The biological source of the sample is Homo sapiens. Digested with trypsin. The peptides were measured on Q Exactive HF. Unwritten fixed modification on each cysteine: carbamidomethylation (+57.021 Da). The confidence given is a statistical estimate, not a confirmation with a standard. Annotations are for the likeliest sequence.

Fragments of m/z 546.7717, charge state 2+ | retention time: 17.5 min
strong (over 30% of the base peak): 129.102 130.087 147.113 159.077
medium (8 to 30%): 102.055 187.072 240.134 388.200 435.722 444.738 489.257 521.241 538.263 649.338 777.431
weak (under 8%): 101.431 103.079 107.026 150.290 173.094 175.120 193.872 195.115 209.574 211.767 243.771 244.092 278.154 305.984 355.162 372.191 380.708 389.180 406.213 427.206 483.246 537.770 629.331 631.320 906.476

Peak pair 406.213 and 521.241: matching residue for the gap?
That is a gap of 115.028, so it matches aspartate (D) (residue mass 115.027).

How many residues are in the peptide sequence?
The peptide is 9 residues long.

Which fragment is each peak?
147.113 = y1, 278.154 = y2, 406.213 = y3, 521.241 = y4, 649.338 = y5, 777.431 = y6, 906.476 = y7, 489.257 = y8^2, 187.072 = b2, 129.102 = y1-H2O, 130.087 = y1-NH3, 388.200 = y3-H2O, 631.320 = y5-H2O, 380.708 = y6-NH3^2, 444.738 = y7-H2O^2, 159.077 = a2, 537.770 = p-H2O^2, 538.263 = p-NH3^2, 244.092 = int DQ, 372.191 = int KDQ, 102.055 = imm. E

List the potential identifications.
DAEKKDQMK
Conf.: 99%
Not ruled out: none found

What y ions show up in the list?
y1, y2, y3, y4, y5, y6, y7 and y8.

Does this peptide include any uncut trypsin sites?
Missed cleavages: 2; C-terminal to K4 and K5.

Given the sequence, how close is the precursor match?
The calculated m/z equals 546.7713; accordingly, the error equals +0.7 ppm.